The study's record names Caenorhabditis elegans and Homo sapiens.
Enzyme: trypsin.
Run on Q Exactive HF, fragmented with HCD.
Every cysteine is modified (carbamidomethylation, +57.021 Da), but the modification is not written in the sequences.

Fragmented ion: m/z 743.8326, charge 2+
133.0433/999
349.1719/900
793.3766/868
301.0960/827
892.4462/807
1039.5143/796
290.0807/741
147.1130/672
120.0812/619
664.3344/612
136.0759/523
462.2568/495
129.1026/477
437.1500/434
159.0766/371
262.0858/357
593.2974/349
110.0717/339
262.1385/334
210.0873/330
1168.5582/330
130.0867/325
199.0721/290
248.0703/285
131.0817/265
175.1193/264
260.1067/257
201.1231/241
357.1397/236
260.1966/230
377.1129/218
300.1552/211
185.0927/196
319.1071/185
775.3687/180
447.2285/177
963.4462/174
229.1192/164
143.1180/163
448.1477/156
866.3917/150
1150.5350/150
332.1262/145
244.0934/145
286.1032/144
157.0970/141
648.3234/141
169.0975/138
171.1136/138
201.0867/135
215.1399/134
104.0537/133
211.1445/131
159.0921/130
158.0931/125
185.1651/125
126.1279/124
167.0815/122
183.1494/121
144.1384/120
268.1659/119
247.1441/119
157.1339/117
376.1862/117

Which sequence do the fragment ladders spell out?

The precursor's neutral mass is 1485.651 Da, given m/z 743.8326 and charge 2+.

y series read C-terminus first; origin at water plus a proton (19.018):
y1 147.1130: +128.0952 = K
y2 262.1385: +115.0255 = D
y3 349.1719: +87.0334 = S
y4 462.2568: +113.0849 = L/I
y5 593.2974: +131.0406 = M
y6 664.3344: +71.0370 = A
y7 793.3766: +129.0422 = E
y8 892.4462: +99.0696 = V
y9 1039.5143: +147.0681 = F
y10 1168.5582: +129.0439 = E
Subtract the last y ion from the whole peptide (MH+): 318.10 = a gap, left open

b ions read from the N-terminal end; the starting point is a proton (1.007):
b2 159.0766: +158.0693 = a mass that would fit A + S, or G + T
b3 319.1071: +160.0305 = C(+57.02)
b4 448.1477: +129.0406 = E

These steps get as far as [158.0693]CEFVEAMLSDK, leaving the gaps open. Mass does not tell L from I, so L stands for either.

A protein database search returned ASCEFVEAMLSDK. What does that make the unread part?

AS weighs 158.069, for the gap of 158.0693.
The peptide's calculated mass is 1485.648 Da.

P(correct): 0.99
Identified fragments:
imm. M: 104.0537
imm. F: 120.0812
y1-H2O: 129.1026
y1-NH3: 130.0867
a2: 131.0817
imm. C(cam): 133.0433
y1: 147.1130
b2: 159.0766
internal EA: 201.0867
internal LS: 201.1231
internal VE: 229.1192
internal FV: 247.1441
internal SC: 248.0703
internal CE-CO: 262.0858
y2: 262.1385
internal CE: 290.0807
internal VEA: 300.1552
b3-H2O: 301.0960
b3: 319.1071
internal EAM: 332.1262
y3: 349.1719
internal EFV: 376.1862
internal SCE: 377.1129
internal CEF: 437.1500
b4: 448.1477
y4: 462.2568
y5: 593.2974
y6: 664.3344
y7-H2O: 775.3687
y7: 793.3766
y8: 892.4462
y9: 1039.5143
y10: 1168.5582